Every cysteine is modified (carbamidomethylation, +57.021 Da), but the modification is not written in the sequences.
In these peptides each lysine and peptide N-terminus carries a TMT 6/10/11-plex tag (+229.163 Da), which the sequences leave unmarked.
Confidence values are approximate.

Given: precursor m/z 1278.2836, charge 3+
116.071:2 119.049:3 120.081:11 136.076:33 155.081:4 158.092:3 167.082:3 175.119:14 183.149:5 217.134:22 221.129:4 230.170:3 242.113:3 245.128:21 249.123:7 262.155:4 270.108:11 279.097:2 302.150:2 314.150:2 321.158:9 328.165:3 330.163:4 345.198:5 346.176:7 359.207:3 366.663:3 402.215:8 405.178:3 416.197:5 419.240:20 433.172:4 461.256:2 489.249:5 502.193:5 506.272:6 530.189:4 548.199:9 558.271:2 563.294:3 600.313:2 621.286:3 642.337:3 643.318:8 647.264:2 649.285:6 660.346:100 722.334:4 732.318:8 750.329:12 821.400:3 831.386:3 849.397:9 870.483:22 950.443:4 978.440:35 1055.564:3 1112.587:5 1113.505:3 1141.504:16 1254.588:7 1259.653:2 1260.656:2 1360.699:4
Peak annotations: 120.081: Imm-F; 136.076: Imm-Y; 155.081: int. PG; 158.092: y1-NH3; 175.119: y1; 221.129: int. FT-CO; 230.170: cleaved tag; 242.113: int. PGS; 245.128: y4-NH3++; 249.123: int. FT; 270.108: int. PGD; 279.097: int. DY; 328.165: int. PFT-H2O; 330.163: int. TVE; 345.198: b1; 346.176: int. PFT; 402.215: b2; 419.240: y3; 433.172: int. PGDY; 461.256: a3; 489.249: b3; 506.272: y4; 548.199: int. PGDYD; 563.294: y5; 621.286: a4; 642.337: y6-H2O; 643.318: y6-NH3; 647.264: int. PGDYDV; 649.285: b4; 660.346: y6; 722.334: a5; 732.318: b5-H2O; 750.329: b5; 821.400: a6; 831.386: b6-H2O; 849.397: b6; 870.483: y8; 950.443: a7; 978.440: b7; 1055.564: y10; 1112.587: y11; 1113.505: a8; 1141.504: b8; 1254.588: b9; 1259.653: y12; 1260.656: y12 isotope; 1360.699: y13
Best match: DGSCTVEYIPFTPGDYDVNITFGGQPIPGSPFR
Match confidence: 99%
Modifications: only the fixed ones | Formula: C171[13C]4H255N40[15N]O54S | Error: -0.1 ppm | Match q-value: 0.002 | Protein match: Filamin-C (Flnc, Q8VHX6) | Residues: 1403-1435 | Species: Mus musculus | Order not fixed by the main ion series: P10-I20, G24-Q25, P26-I27, P31-F32

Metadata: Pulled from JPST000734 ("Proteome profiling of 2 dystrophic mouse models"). The sample was taken from Mus musculus. Conditions of this sample: strain: C57BL/6 background; material: tibialis anterior muscle; health: mixed: healthy and Duchenne muscular dystrophy models; time: 16 weeks of age; multiplexed genotypes: wild type, mdx, mdx52 (3 mice each); fraction: IEF fraction 04. The digestion used trypsin. MS instrument: Q Exactive | fragmentation: HCD.